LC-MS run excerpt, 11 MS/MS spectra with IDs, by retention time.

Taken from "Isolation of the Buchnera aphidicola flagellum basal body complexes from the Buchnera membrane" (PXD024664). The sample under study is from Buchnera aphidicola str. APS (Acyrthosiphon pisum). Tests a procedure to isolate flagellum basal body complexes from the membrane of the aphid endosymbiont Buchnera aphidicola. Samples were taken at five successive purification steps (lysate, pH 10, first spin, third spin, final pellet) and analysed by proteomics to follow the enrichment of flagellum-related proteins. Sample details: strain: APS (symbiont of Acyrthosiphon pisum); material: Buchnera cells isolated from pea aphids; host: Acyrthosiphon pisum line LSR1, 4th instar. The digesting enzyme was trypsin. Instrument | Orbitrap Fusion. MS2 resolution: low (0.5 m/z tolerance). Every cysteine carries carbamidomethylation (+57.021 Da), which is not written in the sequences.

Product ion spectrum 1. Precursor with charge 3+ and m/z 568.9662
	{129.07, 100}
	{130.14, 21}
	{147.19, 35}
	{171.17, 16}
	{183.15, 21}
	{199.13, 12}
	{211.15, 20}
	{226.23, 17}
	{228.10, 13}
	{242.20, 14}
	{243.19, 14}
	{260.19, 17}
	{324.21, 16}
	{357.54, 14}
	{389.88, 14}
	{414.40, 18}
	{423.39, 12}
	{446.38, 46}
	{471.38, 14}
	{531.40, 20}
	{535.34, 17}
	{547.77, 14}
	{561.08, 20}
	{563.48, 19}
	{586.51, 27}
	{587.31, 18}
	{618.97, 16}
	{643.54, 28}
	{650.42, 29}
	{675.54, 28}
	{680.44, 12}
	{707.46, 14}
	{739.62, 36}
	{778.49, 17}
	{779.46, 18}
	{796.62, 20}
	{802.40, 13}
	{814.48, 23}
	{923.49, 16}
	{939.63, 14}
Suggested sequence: LNKLDDDIKDM(+15.99)QLK
Confidence: very high
Fragment matches: 129.07 y(1)-H2O+, 446.38 y(7)++, 739.62 y(12)++, 147.19 y(1)+, 650.42 y(5)+, 675.54 y(11)++, 814.48 b(7)+, 796.62 y(13)++, 211.15 b(2)-NH3+, 531.40 y(13)+++, 535.34 y(4)+, 260.19 y(2)+, 778.49 y(6)+, 618.97 y(10)++, 389.88 y(6)++, 228.10 b(2)+

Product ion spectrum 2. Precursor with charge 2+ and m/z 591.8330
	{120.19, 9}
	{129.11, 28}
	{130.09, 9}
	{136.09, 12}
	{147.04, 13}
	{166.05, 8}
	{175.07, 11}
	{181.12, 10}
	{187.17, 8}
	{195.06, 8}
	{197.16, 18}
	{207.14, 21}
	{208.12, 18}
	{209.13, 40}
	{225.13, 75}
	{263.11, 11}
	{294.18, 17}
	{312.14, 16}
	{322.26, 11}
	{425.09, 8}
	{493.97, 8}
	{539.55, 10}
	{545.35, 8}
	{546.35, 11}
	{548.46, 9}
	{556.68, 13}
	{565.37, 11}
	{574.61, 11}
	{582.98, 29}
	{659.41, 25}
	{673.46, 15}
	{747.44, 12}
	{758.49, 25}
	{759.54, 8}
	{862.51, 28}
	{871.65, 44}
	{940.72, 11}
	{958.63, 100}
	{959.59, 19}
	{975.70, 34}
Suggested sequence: SHSLVLNSIGR
Confidence: very high
Fragment matches: 958.63 y(9)+, 225.13 b(2)+, 871.65 y(8)+, 582.98 precursor-H2O++, 659.41 y(6)+, 758.49 y(7)+, 207.14 b(2)-H2O+, 959.59 y(9)+ M+1, 197.16 a(2)+, 294.18 b(3)-H2O+, 312.14 b(3)+, 546.35 y(5)+, 175.07 y(1)+, 548.46 y(10)++, 425.09 b(4)+, 759.54 y(7)+ M+1

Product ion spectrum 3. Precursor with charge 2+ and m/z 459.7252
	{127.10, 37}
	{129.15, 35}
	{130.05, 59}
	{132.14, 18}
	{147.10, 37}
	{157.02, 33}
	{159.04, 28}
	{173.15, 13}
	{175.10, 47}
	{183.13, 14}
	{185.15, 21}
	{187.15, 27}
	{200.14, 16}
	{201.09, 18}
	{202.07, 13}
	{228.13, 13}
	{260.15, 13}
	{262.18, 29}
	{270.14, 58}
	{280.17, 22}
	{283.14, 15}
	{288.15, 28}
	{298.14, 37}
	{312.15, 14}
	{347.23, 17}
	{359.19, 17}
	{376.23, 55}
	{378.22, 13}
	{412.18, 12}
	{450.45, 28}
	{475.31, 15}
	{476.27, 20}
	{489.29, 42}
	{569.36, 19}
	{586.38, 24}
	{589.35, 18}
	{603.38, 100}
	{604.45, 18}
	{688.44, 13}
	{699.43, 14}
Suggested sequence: EWNLNSR
Confidence: very high
Fragment matches: 603.38 y(5)+, 376.23 y(3)+, 175.10 y(1)+, 489.29 y(4)+, 298.14 b(2)-H2O+, 262.18 y(2)+, 159.04 immonium W, 288.15 a(2)+, 604.45 y(5)+ M+1, 359.19 y(3)-NH3+, 412.18 b(3)-H2O+

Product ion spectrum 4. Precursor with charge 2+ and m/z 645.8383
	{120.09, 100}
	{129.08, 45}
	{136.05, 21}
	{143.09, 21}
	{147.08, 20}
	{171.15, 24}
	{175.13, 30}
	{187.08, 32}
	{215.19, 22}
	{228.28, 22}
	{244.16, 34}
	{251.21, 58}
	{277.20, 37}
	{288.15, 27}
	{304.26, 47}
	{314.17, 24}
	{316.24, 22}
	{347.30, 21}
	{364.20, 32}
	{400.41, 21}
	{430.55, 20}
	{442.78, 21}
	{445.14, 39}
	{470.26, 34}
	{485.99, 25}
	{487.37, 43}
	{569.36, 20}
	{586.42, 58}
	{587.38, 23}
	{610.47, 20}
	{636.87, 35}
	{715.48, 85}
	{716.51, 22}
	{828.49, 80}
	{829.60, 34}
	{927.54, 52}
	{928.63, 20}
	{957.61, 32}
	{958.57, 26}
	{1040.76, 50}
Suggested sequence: EGFELEVSRPK
Confidence: very high
Fragment matches: 120.09 immonium F, 715.48 y(6)+, 828.49 y(7)+, 586.42 y(5)+, 129.08 y(1)-H2O+, 487.37 y(4)+, 445.14 b(4)-H2O+, 636.87 precursor-H2O++, 244.16 y(2)+, 829.60 y(7)+ M+1, 957.61 y(8)+, 187.08 b(2)+, 587.38 y(5)+ M+1, 316.24 b(3)-H2O+, 716.51 y(6)+ M+1, 400.41 y(3)+, 569.36 y(5)-NH3+, 147.08 y(1)+

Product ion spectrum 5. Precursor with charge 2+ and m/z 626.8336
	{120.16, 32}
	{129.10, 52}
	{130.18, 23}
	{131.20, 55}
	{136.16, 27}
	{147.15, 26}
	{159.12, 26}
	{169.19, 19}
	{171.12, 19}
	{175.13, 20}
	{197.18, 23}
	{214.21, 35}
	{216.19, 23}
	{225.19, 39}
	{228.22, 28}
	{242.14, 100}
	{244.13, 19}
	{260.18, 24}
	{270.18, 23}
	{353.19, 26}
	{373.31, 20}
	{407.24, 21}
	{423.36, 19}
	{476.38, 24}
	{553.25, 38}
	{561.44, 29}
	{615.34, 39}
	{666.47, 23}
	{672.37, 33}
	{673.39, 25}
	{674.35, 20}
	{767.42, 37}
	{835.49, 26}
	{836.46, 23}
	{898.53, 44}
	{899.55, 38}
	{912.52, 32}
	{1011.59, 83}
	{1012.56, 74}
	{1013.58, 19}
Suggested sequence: IQIMTNEYIK
Confidence: very high
Fragment matches: 242.14 b(2)+, 1011.59 y(8)+, 129.10 y(1)-H2O+, 898.53 y(7)+, 225.19 b(2)-NH3+, 767.42 y(6)+, 214.21 a(2)+, 561.44 y(9)-H2O++, 136.16 immonium Y, 147.15 y(1)+, 260.18 y(2)+, 666.47 y(5)+, 423.36 y(3)+

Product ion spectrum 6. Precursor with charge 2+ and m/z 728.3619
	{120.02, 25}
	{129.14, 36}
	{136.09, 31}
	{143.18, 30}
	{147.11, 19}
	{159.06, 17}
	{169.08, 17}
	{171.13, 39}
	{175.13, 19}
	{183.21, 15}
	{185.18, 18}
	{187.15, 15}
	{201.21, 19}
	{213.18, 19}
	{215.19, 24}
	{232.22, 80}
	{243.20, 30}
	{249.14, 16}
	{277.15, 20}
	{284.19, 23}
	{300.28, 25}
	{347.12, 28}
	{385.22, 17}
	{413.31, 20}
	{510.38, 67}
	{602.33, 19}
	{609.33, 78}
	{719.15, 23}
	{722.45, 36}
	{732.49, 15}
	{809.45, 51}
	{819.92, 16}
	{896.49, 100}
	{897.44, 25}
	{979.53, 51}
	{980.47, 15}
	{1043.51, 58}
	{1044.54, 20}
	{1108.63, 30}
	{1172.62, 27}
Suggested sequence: IGLEM(+15.99)SSIVYDGR
Confidence: very high
Fragment matches: 896.49 y(8)+, 232.22 y(2)+, 609.33 y(5)+, 510.38 y(4)+, 1043.51 y(9)+, 809.45 y(7)+, 171.13 b(2)+, 722.45 y(6)+, 136.09 immonium Y, 143.18 a(2)+, 347.12 y(3)+, 1172.62 y(10)+, 897.44 y(8)+ M+1, 215.19 y(2)-NH3+, 284.19 b(3)+, 1044.54 y(9)+ M+1, 413.31 b(4)+, 175.13 y(1)+, 385.22 a(4)+

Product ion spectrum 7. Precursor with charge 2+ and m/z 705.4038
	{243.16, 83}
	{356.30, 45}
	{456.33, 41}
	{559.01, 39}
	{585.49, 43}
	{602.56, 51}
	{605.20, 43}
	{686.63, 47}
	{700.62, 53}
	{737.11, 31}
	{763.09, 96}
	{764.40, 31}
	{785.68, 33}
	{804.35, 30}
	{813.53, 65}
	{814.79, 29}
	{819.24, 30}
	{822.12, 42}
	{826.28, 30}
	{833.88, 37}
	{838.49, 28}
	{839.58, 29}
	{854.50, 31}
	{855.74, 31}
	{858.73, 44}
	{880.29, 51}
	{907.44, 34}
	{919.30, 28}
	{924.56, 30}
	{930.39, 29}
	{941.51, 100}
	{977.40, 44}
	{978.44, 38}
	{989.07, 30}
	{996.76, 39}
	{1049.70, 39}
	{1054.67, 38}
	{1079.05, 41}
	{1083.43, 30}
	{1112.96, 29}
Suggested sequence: IEIIQIDEPALR
Confidence: very high
Fragment matches: 941.51 y(8)+, 243.16 b(2)+, 813.53 y(7)+, 700.62 y(6)+, 356.30 b(3)+, 585.49 y(5)+, 456.33 y(4)+, 1054.67 y(9)+, 924.56 y(8)-NH3+

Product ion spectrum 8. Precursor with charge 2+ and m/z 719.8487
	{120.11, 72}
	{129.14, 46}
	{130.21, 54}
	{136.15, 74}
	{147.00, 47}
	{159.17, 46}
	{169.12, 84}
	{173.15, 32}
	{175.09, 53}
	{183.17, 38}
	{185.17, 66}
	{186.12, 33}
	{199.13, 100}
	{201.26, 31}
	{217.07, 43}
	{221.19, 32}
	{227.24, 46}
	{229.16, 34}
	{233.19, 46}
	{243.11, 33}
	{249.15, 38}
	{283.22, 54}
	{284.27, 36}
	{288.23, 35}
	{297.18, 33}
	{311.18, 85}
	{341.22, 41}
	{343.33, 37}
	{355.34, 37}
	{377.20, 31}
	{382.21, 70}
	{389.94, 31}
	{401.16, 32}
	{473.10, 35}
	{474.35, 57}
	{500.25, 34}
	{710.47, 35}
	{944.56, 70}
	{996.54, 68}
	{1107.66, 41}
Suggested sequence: ESLITSGYFFM(+15.99)K
Confidence: high
Fragment matches: 199.13 b(2)-H2O+, 136.15 immonium Y, 120.11 immonium F, 996.54 y(8)+, 147.00 y(1)+, 129.14 y(1)-H2O+, 217.07 b(2)+

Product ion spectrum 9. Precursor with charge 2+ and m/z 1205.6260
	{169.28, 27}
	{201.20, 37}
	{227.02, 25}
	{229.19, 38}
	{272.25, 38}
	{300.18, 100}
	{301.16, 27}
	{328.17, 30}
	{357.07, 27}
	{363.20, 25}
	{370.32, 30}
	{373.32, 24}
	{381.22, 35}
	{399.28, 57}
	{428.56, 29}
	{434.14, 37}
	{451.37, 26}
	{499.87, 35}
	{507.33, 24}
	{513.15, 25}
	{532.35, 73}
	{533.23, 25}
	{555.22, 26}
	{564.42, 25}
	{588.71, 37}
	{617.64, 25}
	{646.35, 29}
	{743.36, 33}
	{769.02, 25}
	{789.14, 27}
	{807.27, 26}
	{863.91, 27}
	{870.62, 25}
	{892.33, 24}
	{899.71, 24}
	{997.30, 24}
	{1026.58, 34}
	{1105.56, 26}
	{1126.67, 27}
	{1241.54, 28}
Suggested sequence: EVAVVGGGNTAIEETLYLSNFVK
Confidence: high
Fragment matches: 300.18 b(3)+, 399.28 b(4)+, 229.19 b(2)+, 272.25 a(3)+, 201.20 a(2)+, 381.22 b(4)-H2O+, 555.22 b(6)+, 870.62 y(7)+, 507.33 y(4)+

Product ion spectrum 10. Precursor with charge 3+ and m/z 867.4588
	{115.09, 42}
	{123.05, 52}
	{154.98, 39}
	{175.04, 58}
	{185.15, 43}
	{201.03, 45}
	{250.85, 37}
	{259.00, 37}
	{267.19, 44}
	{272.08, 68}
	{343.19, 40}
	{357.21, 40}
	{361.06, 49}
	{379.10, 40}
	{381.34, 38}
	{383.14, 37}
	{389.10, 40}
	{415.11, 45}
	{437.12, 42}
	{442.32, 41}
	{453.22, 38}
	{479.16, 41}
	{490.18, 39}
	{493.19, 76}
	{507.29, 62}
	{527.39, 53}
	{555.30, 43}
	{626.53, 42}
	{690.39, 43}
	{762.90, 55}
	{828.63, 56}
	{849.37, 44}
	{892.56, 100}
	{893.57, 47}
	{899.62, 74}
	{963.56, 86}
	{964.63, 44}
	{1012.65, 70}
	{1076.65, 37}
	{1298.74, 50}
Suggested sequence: AEAVLNQNTIEDIILASDAIM(+15.99)IAR
Confidence: high
Fragment matches: 892.56 y(8)+, 963.56 y(9)+, 272.08 b(3)+, 175.04 y(1)+, 762.90 b(14)++, 1298.74 b(12)+, 893.57 y(8)+ M+1, 201.03 b(2)+, 964.63 y(9)+ M+1, 690.39 y(6)+, 1076.65 y(10)+

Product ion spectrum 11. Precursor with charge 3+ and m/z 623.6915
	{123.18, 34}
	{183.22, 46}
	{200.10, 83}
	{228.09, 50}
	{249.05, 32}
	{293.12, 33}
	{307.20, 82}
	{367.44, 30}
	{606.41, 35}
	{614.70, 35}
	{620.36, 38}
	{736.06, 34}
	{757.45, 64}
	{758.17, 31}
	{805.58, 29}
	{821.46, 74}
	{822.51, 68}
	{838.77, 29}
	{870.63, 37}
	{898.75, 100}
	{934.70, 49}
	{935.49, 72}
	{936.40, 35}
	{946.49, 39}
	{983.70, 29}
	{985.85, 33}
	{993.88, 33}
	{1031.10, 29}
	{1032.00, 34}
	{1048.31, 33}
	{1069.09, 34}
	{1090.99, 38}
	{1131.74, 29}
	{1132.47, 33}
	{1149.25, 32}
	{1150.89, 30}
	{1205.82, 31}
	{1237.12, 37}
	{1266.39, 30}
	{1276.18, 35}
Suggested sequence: NIANPIAQILSLSM(+15.99)LVR
Confidence: high
Fragment matches: 200.10 a(2)+, 821.46 y(7)+, 935.49 b(9)+, 228.09 b(2)+, 934.70 y(8)+, 936.40 b(9)+ M+1, 838.77 b(16)-H2O++